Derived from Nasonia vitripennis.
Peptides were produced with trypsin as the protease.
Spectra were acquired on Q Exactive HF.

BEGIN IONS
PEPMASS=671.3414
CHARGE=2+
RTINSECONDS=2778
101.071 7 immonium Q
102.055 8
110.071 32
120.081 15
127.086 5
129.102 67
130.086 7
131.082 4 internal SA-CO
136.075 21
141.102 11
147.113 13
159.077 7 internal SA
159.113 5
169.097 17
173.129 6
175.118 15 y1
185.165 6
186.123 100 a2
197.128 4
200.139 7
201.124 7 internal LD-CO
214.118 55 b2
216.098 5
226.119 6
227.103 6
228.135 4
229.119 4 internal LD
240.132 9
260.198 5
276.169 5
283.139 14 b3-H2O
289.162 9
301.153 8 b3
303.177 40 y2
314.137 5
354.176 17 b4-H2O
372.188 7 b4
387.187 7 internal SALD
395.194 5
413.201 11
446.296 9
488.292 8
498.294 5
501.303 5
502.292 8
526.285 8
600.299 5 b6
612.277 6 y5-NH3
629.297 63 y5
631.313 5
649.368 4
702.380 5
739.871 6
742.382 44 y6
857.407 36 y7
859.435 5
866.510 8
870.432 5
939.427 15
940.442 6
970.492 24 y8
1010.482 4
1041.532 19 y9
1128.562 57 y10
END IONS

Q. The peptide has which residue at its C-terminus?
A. R, that is, arginine.

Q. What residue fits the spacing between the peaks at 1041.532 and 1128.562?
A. A gap of 87.030 fits serine (S), residue mass 87.032.

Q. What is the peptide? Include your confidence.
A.
1. NVSALDLPNDQR | 99%

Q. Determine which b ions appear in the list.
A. b2, b3, b4 and b6.